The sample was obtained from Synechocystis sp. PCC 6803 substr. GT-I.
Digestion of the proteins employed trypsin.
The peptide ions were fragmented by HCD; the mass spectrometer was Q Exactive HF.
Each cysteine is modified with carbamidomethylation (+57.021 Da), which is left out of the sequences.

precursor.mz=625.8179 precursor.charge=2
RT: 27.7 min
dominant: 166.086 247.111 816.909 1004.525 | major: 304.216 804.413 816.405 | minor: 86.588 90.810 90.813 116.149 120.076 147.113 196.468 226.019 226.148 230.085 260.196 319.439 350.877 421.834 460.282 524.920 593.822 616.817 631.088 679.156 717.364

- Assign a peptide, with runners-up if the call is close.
  VM[Oxidation]TVSQELAEK
Estimated confidence: firm
Competing matches: none

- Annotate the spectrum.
  147.113	y1 +K
460.282	y4 +LAE
804.413	y7 +SQE
1004.525	y9 +TV
247.111	b2 +VM[Oxidation]
593.822	precursor-CH4SO++
616.817	precursor-H2O++